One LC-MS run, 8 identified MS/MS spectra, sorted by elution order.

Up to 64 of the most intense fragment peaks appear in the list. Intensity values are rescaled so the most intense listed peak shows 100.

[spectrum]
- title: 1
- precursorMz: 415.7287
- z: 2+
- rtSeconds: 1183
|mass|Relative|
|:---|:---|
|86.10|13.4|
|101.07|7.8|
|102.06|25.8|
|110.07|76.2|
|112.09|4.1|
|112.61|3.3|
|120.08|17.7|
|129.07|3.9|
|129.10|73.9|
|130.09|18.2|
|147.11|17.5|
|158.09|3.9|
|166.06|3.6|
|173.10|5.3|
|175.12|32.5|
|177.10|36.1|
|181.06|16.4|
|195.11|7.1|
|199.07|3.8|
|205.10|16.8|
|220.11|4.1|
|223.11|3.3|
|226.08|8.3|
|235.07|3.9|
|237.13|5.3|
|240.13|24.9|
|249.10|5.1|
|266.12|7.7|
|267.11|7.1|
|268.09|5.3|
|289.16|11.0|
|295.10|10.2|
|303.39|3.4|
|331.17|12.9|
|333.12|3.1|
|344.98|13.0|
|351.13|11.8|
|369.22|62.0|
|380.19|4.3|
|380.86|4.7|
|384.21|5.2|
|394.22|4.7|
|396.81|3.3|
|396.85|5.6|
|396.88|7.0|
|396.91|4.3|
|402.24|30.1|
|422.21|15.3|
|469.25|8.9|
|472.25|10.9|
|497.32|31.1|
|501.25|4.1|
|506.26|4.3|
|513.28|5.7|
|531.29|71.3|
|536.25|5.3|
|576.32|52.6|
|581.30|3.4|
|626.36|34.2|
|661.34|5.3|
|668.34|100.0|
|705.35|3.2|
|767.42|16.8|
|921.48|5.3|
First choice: GFEKPPR
Estimated confidence: probable
Lower-ranked matches: n/a
Precursor mass error: -2.2 ppm | Precursor neutral mass: 829.443 Da
Peak annotations:
- imm. E, 102.06
- imm. R-NH3, 112.09
- imm. F, 120.08
- y1-NH3+, 158.09
- y1+, 175.12
- a2+, 177.10
- b2+, 205.10
- b4-NH3++, 223.11
- y3+, 369.22
- y4+, 497.32
- y5+, 626.36

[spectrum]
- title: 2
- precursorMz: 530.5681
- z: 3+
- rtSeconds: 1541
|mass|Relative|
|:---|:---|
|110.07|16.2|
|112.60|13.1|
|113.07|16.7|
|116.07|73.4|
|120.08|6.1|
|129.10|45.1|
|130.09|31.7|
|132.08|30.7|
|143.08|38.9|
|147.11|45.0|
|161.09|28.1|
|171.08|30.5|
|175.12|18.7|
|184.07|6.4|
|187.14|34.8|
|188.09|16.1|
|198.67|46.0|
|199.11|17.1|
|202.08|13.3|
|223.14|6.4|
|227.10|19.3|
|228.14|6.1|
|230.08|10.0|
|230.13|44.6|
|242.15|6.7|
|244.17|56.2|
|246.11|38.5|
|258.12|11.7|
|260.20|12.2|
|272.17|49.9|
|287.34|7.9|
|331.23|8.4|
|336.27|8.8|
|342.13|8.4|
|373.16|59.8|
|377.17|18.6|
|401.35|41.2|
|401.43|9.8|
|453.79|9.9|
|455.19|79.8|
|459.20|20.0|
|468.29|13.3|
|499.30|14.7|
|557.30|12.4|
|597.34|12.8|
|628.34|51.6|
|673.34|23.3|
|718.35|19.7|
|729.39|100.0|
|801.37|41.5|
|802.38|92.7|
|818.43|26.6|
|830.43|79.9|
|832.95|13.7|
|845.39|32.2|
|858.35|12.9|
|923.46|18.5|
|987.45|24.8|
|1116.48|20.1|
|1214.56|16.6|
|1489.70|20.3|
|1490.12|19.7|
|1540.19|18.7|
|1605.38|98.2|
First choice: STGMPEDM(ox)QEHAIK
Estimated confidence: secure
Lower-ranked matches: n/a
Precursor mass error: -2.3 ppm | Precursor neutral mass: 1588.682 Da
Peak annotations:
- imm. H, 110.07
- y1-H2O+, 129.10
- y1-NH3+, 130.09
- y1+, 147.11
- a2+, 161.09
- b2-H2O+, 171.08
- b3+, 246.11
- y2+, 260.20
- y3+, 331.23
- y4+, 468.29
- y5+, 597.34
- y8-CH4SO+, 923.46
- y8+, 987.45

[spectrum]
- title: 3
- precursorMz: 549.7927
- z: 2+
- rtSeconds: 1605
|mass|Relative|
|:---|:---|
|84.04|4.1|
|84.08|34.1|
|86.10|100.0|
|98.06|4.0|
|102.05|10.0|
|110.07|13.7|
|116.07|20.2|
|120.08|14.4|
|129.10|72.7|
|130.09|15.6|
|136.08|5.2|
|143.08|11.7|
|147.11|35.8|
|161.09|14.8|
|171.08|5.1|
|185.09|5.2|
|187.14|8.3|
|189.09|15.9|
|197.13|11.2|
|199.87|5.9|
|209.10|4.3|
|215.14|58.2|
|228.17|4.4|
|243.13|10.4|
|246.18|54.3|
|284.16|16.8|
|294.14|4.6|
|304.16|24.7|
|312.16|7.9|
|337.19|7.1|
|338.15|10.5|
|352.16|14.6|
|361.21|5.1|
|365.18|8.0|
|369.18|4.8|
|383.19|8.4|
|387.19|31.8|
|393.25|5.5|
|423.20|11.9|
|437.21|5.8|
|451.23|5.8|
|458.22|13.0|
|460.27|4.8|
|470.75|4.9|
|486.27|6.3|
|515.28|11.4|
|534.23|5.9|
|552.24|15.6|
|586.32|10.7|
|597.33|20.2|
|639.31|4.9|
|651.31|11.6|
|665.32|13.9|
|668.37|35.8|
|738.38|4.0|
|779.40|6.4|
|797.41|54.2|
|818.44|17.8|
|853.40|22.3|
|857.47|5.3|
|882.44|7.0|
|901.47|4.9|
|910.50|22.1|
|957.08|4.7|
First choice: STIEAHVDVK
Estimated confidence: secure
Lower-ranked matches: n/a
Precursor mass error: -0.8 ppm | Precursor neutral mass: 1097.571 Da
Peak annotations:
- imm. E-H2O, 84.04
- imm. K-NH3, 84.08
- imm. L/I, 86.10
- imm. E, 102.05
- imm. H, 110.07
- y1-H2O+, 129.10
- y1-NH3+, 130.09
- y1+, 147.11
- a2+, 161.09
- b2-H2O+, 171.08
- internal TI-CO, 187.14
- b2+, 189.09
- internal TI-H2O, 197.13
- internal AH, 209.10
- internal TI, 215.14
- y2-H2O+, 228.17
- internal IE, 243.13
- y2+, 246.18
- b3-H2O+, 284.16
- internal EAH, 338.15
- internal HVD, 352.16
- y3+, 361.21
- internal AHVD, 423.20
- internal EAHV, 437.21
- internal IEAH, 451.23
- y4+, 460.27
- y5+, 597.33
- b6+, 639.31
- y6+, 668.37
- b7+, 738.38
- y7-H2O+, 779.40
- y7+, 797.41
- b8+, 853.40
- y8+, 910.50

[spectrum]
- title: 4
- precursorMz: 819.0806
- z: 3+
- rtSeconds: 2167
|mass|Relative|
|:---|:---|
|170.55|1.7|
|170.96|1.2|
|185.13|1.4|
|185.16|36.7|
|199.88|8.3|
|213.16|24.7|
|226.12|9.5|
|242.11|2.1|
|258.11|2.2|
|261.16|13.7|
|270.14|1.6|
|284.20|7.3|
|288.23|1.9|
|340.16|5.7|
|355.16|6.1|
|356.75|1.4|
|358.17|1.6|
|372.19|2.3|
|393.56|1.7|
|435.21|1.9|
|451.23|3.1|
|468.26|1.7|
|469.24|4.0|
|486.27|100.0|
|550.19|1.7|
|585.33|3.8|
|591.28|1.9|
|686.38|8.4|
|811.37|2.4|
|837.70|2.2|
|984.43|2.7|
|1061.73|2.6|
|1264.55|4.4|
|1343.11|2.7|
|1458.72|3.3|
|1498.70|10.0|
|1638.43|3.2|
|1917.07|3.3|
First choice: VIASTPAADKEEQDSNLTVPQNK
Estimated confidence: probable
Lower-ranked matches: n/a
Precursor mass error: -1.6 ppm | Precursor neutral mass: 2454.220 Da
Peak annotations:
- internal IA, 185.13
- a2+, 185.16
- b2+, 213.16
- internal PQ, 226.12
- internal EQ, 258.11
- y2+, 261.16
- internal TPA, 270.14
- b3+, 284.20
- internal PQN, 340.16
- internal PAAD, 355.16
- y3-NH3+, 372.19
- y4-H2O+, 468.26
- y4-NH3+, 469.24
- y4+, 486.27
- y5+, 585.33
- y6+, 686.38

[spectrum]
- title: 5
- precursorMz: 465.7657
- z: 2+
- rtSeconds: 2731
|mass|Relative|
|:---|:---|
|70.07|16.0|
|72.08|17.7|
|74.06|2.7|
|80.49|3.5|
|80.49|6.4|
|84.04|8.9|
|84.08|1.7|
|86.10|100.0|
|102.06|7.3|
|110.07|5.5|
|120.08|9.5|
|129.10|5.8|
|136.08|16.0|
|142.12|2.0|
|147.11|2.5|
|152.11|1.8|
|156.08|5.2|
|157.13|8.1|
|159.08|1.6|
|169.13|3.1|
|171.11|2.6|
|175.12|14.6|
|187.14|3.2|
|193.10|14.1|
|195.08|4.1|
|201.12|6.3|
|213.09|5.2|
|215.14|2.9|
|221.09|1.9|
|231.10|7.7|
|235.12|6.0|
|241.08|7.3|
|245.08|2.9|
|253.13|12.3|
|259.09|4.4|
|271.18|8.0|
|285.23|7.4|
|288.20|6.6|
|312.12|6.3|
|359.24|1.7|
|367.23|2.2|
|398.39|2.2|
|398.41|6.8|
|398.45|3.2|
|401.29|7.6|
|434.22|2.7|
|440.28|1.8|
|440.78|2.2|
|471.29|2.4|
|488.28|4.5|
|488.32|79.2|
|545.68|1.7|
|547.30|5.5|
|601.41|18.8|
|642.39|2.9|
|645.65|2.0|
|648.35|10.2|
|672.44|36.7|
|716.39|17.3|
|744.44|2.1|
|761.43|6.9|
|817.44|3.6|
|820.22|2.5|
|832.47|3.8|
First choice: EEAISILR
Estimated confidence: secure
Lower-ranked matches: n/a
Precursor mass error: -1.4 ppm | Precursor neutral mass: 929.517 Da
Peak annotations:
- imm. E-H2O, 84.04
- imm. L/I, 86.10
- a1+, 102.06
- y1+, 175.12
- internal IS, 201.12
- a2+, 231.10
- b2-H2O+, 241.08
- b2+, 259.09
- y2-NH3+, 271.18
- y2+, 288.20
- b3-H2O+, 312.12
- y3+, 401.29
- y4-NH3+, 471.29
- y4+, 488.32
- y5+, 601.41
- y6+, 672.44
Apparently also in the isolation window: VALTLMQR (2+), giving b2+ 171.11, y3+ 434.22, y4+ 547.30, y5+ 648.35, y6+ 761.43, y7+ 832.47

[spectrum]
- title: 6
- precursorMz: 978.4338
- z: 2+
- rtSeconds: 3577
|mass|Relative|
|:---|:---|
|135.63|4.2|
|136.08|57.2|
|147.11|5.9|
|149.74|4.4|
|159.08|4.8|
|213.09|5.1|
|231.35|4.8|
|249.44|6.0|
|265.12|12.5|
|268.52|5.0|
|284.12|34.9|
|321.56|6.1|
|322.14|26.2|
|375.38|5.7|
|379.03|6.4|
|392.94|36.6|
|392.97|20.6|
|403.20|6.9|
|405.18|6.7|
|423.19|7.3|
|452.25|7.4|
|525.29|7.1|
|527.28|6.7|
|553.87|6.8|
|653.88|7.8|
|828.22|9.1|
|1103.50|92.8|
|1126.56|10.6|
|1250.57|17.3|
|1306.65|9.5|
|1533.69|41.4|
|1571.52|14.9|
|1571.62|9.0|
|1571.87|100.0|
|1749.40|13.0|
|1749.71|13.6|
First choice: TGYTPDAFPDDETWNVK
Estimated confidence: probable
Lower-ranked matches: n/a
Precursor mass error: -2.8 ppm | Precursor neutral mass: 1954.853 Da
Peak annotations:
- imm. Y, 136.08
- y1+, 147.11
- b2+, 159.08
- internal PD, 213.09
- internal YT, 265.12
- internal PDA, 284.12
- b3+, 322.14
- b4-H2O+, 405.18
- b4+, 423.19
- y9+, 1103.50
- y10+, 1250.57
- y13+, 1533.69

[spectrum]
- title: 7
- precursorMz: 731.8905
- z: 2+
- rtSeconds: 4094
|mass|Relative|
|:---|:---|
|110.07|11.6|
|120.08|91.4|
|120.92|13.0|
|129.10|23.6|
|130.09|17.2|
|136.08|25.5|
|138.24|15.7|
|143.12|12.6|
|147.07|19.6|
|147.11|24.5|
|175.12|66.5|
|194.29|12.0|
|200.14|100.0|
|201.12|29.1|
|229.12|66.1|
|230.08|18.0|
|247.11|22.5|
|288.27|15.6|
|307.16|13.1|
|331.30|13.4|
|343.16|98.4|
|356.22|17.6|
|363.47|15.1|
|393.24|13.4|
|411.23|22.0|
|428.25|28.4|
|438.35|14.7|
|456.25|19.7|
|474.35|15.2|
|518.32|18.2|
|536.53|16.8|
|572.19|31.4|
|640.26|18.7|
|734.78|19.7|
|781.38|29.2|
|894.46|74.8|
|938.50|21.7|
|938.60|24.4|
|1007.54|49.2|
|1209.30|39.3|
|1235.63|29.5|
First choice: LDNLLLDSEGFVK
Estimated confidence: secure
Lower-ranked matches: n/a
Precursor mass error: -3.5 ppm | Precursor neutral mass: 1461.766 Da
Peak annotations:
- imm. F, 120.08
- y1-H2O+, 129.10
- y1-NH3+, 130.09
- y1+, 147.11
- a2+, 201.12
- b2+, 229.12
- internal DN, 230.08
- b3+, 343.16
- y3+, 393.24
- a4+, 428.25
- b4+, 456.25
- y7+, 781.38
- y8+, 894.46
- y9+, 1007.54

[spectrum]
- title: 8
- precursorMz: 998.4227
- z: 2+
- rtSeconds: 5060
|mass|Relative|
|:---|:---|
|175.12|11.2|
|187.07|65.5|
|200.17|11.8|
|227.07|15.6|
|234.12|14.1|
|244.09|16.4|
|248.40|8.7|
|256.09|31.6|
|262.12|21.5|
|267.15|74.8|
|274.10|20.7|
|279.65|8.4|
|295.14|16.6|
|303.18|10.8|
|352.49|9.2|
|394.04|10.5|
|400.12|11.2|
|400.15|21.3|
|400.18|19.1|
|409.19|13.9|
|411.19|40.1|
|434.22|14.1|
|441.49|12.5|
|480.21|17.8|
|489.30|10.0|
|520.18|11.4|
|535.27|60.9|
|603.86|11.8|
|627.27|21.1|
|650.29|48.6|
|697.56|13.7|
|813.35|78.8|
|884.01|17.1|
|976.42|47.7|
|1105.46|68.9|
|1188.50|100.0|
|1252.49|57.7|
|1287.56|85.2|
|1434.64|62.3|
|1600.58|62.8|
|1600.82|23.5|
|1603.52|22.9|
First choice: (pyro)-QIGESFVM(ox)EYYDTMQR
Estimated confidence: secure
Lower-ranked matches: n/a
Precursor mass error: -4.1 ppm | Precursor neutral mass: 1994.831 Da
Peak annotations:
- y1+, 175.12
- internal GES-H2O, 256.09
- internal GES, 274.10
- y2+, 303.18
- b4+, 411.19
- y3+, 434.22
- b5-H2O+, 480.21
- y4+, 535.27
- b6-H2O+, 627.27
- y5+, 650.29
- y6+, 813.35
- y7+, 976.42
- y8+, 1105.46
- y9-CH4SO+, 1188.50
- y9+, 1252.49
- y10-CH4SO+, 1287.56
- y11-CH4SO+, 1434.64

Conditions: The analysed material came from Schistosoma mansoni. Recorded for this sample: material: esophageal fragment of adult worm; time: adult, 45 days after mouse infection. Proteolysis: trypsin. Run on Q Exactive HF.